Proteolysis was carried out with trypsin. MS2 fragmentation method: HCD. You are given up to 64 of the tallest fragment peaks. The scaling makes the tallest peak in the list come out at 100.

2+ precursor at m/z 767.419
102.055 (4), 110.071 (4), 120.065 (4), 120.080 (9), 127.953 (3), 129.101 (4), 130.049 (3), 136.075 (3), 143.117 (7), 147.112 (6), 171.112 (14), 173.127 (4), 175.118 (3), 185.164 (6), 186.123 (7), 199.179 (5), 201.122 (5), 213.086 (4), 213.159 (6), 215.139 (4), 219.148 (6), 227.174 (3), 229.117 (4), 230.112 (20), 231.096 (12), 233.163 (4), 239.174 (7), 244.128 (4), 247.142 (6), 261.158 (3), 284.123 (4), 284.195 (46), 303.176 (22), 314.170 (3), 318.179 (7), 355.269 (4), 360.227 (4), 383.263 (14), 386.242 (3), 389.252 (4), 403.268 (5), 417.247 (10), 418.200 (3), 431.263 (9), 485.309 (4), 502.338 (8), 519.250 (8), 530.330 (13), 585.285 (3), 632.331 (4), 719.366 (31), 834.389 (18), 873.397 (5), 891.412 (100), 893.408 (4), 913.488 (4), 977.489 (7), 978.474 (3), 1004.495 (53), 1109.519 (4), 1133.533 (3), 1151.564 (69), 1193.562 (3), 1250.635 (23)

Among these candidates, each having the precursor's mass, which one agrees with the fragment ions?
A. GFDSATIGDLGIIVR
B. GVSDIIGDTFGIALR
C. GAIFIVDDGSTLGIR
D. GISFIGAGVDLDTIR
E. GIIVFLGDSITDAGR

E.

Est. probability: 99%
Peak labels: F immonium (120.080) | a2 (143.117) | b2 (171.112) | internal-SI-CO (173.127) | y1 (175.118) | internal-IV-CO (185.164) | internal-II-CO (199.179) | internal-SI (201.122) | internal-IV (213.159) | internal-IT (215.139) | internal-VF-CO (219.148) | internal-II (227.174) | internal-FL-CO (233.163) | internal-VF (247.142) | internal-FL (261.158) | b3 (284.195) | y3 (303.176) | internal-FLG (318.179) | a4 (355.269) | internal-IVF (360.227) | b4 (383.263) | internal-VFLG (417.247) | y4 (418.200) | a5 (502.338) | y5 (519.250) | b5 (530.330) | y6 (632.331) | y7 (719.366) | y8 (834.389) | y9-H2O (873.397) | y9 (891.412) | y10 (1004.495) | y11 (1151.564) | y12 (1250.635)